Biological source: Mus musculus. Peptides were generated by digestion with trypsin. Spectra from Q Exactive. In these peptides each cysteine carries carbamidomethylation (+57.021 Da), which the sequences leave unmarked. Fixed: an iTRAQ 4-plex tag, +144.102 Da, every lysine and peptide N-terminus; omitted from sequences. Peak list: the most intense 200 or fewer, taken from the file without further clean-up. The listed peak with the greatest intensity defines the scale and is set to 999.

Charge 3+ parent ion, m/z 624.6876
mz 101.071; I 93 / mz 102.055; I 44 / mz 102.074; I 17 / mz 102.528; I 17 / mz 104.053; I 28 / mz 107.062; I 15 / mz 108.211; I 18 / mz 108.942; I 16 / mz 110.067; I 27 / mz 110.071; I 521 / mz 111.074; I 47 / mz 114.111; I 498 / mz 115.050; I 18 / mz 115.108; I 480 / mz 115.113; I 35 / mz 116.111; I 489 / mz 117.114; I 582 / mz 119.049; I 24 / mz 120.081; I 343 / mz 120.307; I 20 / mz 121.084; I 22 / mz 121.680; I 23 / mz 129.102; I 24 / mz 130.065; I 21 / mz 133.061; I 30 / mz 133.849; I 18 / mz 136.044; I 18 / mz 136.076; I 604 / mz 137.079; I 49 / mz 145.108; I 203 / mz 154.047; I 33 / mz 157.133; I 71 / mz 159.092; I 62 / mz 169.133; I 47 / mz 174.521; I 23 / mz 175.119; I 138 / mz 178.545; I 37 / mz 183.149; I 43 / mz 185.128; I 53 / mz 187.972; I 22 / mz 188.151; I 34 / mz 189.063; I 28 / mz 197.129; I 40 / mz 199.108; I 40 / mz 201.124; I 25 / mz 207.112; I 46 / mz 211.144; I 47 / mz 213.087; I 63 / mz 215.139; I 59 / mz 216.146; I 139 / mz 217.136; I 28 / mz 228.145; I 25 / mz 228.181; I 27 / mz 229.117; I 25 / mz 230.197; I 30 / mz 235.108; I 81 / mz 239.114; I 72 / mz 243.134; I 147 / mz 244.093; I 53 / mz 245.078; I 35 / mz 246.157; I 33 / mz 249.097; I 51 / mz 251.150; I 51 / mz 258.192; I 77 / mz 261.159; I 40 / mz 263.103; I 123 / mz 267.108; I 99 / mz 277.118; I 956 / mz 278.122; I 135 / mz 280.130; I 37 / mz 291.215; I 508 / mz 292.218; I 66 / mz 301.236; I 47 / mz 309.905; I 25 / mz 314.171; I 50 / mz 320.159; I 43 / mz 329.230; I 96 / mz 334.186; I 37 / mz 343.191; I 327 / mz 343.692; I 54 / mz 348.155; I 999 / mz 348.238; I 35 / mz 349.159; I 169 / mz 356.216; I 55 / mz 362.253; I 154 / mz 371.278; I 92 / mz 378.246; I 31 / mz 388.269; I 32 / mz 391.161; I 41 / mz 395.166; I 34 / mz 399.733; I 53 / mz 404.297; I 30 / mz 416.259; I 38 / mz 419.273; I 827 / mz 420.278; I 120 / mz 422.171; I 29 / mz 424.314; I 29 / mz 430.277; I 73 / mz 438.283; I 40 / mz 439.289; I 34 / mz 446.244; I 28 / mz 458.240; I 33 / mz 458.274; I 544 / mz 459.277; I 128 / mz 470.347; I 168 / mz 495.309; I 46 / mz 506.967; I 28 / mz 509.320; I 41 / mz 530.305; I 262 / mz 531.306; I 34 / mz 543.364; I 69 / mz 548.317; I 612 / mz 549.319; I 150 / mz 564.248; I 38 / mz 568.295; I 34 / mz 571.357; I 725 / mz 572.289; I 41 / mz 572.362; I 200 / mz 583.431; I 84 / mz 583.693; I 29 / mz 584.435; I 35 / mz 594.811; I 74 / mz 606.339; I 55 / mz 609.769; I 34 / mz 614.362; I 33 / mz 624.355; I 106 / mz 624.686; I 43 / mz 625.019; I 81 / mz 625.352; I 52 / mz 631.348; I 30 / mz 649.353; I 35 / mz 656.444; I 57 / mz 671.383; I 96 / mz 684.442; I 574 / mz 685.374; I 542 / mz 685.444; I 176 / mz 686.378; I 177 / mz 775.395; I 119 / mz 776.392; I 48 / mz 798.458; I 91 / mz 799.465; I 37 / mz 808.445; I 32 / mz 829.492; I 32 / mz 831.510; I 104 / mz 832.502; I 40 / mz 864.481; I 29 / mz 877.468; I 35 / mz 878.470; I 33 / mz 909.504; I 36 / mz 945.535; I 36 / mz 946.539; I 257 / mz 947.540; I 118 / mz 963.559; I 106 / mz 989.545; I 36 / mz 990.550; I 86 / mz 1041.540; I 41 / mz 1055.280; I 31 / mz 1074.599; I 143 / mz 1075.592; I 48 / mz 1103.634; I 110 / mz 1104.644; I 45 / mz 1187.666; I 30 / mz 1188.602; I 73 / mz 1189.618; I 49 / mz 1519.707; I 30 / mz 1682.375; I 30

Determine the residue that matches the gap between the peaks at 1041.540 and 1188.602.
Here the gap is 147.062, a match for phenylalanine (F) with its residue mass of 147.068.

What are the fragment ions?
101.071 is Q immonium; 102.055 is E immonium; 102.074 is Q immonium isotope; 110.071 is H immonium; 111.074 is H immonium isotope; 114.111 is reporter ion; 115.108 is reporter ion; 115.113 is reporter ion; 116.111 is reporter ion; 117.114 is reporter ion; 120.081 is F immonium; 121.084 is F immonium isotope; 145.108 is intact tag; 188.151 is a1+; 215.139 is int(LE-CO); 216.146 is b1+; 235.108 is int(FD-CO); 239.114 is int(HE-CO); 243.134 is int(LE); 244.093 is int(DQ); 249.097 is int(HE-H2O); 251.150 is int(LH); 261.159 is int(LF); 263.103 is int(FD); 267.108 is int(HE); 291.215 is y1+; 292.218 is y1+ isotope; 301.236 is a2+; 329.230 is b2+; 334.186 is y5-H2O++; 343.191 is y5++; 343.692 is y5++ isotope; 356.216 is int(LEL); 362.253 is y2+; 391.161 is int(FDQ); 395.166 is int(HEGA); 399.733 is y6++; 419.273 is y3+; 420.278 is y3+ isotope; 430.277 is a3+; 458.274 is b3+; 459.277 is b3+ isotope; 530.305 is y4-H2O+; 531.306 is y4-H2O+ isotope; 543.364 is a4+; 548.317 is y4+; 549.319 is y4+ isotope; 571.357 is b4+; 572.362 is b4+ isotope; 594.811 is y9++; 624.686 is precursor+++; 625.019 is precursor+++ isotope; 625.352 is precursor+++ 2nd isotope; 656.444 is a5+; 684.442 is b5+; 685.374 is y5+; 685.444 is b5+ isotope; 686.378 is y5+ isotope; 798.458 is y6+; 799.465 is y6+ isotope; 831.510 is b6+; 946.539 is b7+; 947.540 is b7+ isotope; 1041.540 is y8+; 1074.599 is b8+; 1187.666 is b9+; 1188.602 is y9+

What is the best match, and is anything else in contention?
ALELLFDQLHEGAK (99%)

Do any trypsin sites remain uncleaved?
No missed cleavages.

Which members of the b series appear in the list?
b1, b2, b3, b4, b5, b6, b7, b8 and b9.

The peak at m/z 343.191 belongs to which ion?
The annotation at m/z 343.191 is y5++, which stands for the last 5 residues (HEGAK), charge 2+.

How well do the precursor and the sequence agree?
Calc. m/z 624.6872, error +0.7 ppm.